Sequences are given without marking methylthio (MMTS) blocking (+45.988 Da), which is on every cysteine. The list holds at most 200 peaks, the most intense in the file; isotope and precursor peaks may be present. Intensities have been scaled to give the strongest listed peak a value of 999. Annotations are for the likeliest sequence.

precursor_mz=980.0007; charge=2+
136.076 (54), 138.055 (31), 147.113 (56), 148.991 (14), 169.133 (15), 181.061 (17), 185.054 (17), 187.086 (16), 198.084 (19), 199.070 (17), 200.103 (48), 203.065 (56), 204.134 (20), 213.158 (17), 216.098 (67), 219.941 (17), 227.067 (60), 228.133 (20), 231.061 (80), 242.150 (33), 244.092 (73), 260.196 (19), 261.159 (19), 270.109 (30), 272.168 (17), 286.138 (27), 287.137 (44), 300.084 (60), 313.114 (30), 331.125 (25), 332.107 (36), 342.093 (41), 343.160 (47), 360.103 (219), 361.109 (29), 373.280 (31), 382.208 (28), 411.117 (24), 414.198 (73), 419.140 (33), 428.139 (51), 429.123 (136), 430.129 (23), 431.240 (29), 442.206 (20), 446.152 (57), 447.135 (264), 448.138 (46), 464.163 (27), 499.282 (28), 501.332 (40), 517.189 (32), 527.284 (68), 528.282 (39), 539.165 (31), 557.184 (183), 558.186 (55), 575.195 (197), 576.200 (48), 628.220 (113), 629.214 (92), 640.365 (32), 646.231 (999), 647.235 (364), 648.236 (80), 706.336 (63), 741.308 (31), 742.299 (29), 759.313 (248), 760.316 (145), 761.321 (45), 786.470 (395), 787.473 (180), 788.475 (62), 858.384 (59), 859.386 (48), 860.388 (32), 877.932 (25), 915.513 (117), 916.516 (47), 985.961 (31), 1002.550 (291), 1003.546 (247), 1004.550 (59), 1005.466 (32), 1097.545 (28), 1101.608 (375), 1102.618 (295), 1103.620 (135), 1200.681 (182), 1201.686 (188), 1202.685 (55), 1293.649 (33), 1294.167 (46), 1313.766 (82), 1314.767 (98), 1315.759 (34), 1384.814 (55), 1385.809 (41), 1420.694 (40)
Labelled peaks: 147.11 y1+, 185.05 int. DS-H2O, 200.10 int. QA, 203.07 int. DS, 213.16 int. LV, 216.10 int. SQ, 227.07 b2-H2O+, 231.06 int. DD, 242.15 int. QL, 260.20 y2+, 286.14 int. PST, 287.14 int. SQA, 313.11 int. DSQ-H2O, 331.13 int. DSQ, 332.11 a3+, 342.09 b3-H2O+, 360.10 b3+, 361.11 b3+ 13C, 373.28 y3+, 414.20 int. PSTQ, 419.14 a4+, 429.12 b4-H2O+, 430.13 b4-H2O+ 13C, 446.15 int. DDSQ, 447.14 b4+, 448.14 b4+ 13C, 527.28 int. PSTQL, 557.18 b5-H2O+, 558.19 b5-H2O+ 13C, 575.20 b5+, 576.20 b5+ 13C, 628.22 b6-H2O+, 640.37 int. PSTQLI, 646.23 b6+, 647.24 b6+ 13C, 648.24 b6+ 13C2, 741.31 b7-H2O+, 759.31 b7+, 760.32 b7+ 13C, 761.32 b7+ 13C2, 786.47 y7+, 787.47 y7+ 13C, 788.48 y7+ 13C2, 858.38 b8+, 859.39 b8+ 13C, 860.39 b8+ 13C2, 915.51 y8+, 916.52 y8+ 13C, 1002.55 y9+, 1003.55 y9+ 13C, 1004.55 y9+ 13C2, 1101.61 y10+, 1102.62 y10+ 13C, 1103.62 y10+ 13C2, 1200.68 y11+, 1201.69 y11+ 13C, 1202.69 y11+ 13C2, 1313.77 y12+, 1314.77 y12+ 13C, 1384.81 y13+, 1385.81 y13+ 13C
Assignment: [Acetyl]-SDDSQALVVSEPSTQLIK - 99%
Mods: acetylation on the N-terminus | Explained intensity: 85% | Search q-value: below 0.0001 | Order taken from the database: S1-D3, P12-Q15

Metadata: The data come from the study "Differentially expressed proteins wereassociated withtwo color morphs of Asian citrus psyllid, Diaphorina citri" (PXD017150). Sample from Diaphorina citri. The proteins had been digested by trypsin. MS/MS acquired on Q Exactive.